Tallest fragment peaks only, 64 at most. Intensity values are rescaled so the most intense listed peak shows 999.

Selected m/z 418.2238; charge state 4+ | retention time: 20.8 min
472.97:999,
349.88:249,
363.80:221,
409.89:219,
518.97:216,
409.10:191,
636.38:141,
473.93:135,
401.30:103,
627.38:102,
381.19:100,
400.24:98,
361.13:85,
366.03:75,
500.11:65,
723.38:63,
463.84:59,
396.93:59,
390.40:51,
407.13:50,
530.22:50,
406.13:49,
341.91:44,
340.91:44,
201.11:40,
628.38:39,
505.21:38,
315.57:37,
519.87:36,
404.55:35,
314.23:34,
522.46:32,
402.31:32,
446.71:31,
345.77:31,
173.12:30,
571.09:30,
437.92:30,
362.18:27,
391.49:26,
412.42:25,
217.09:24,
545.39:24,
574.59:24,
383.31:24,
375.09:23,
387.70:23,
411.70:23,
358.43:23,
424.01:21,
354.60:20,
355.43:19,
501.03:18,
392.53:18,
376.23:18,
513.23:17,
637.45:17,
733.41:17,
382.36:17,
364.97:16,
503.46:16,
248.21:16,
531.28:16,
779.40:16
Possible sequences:
- ATNENPVVDTKPEKK (98%)
Modified residues: none; Elemental formula: C71H120N20O26; Matched intensity: 36%; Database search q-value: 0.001; Measured neutral mass: 1668.866 Da; Order not shown by the fragments: A1-T2, N3-N5, V8-K15
Fragment matches:
472.97:999 <y8 2+>,
349.88:249 <?>,
363.80:221 <b7 2+>,
409.89:219 <?>,
518.97:216 <?>,
409.10:191 <?>,
636.38:141 <?>,
473.93:135 <?>,
401.30:103 <?>,
627.38:102 <b6>,
381.19:100 <y10 3+>,
400.24:98 <?>,
361.13:85 <?>,
366.03:75 <?>,
500.11:65 <?>,
723.38:63 <?>,
463.84:59 <?>,
396.93:59 <?>,
390.40:51 <?>,
407.13:50 <?>,
530.22:50 <b5>,
406.13:49 <?>,
341.91:44 <?>,
340.91:44 <?>,
201.11:40 <?>,
628.38:39 <b6 isotope>,
505.21:38 <?>,
315.57:37 <?>,
519.87:36 <?>,
404.55:35 <?>,
314.23:34 <?>,
522.46:32 <y9 2+>,
402.31:32 <?>,
446.71:31 <?>,
345.77:31 <?>,
173.12:30 <b2>,
571.09:30 <?>,
437.92:30 <?>,
362.18:27 <?>,
391.49:26 <?>,
412.42:25 <?>,
217.09:24 <?>,
545.39:24 <?>,
574.59:24 <?>,
383.31:24 <?>,
375.09:23 <?>,
387.70:23 <?>,
411.70:23 <?>,
358.43:23 <?>,
424.01:21 <?>,
354.60:20 <?>,
355.43:19 <?>,
501.03:18 <?>,
392.53:18 <?>,
376.23:18 <?>,
513.23:17 <?>,
637.45:17 <?>,
733.41:17 <?>,
382.36:17 <?>,
364.97:16 <?>,
503.46:16 <?>,
248.21:16 <?>,
531.28:16 <b5 isotope>,
779.40:16 <?>

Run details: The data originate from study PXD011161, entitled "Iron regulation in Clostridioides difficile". Sample: Clostridioides difficile 050-P50-2011. Conditions of this sample: material: cells (cytoplasmic proteome); genotype: wild type; treatment: high iron; dose: 15 µM iron; time: exponential growth phase; medium: Clostridium difficile minimal medium (CDMM). Enzymatic digestion was performed using trypsin. MS/MS on LTQ Orbitrap Elite, fragmentation by CID. Fragment tolerance: 0.5 m/z.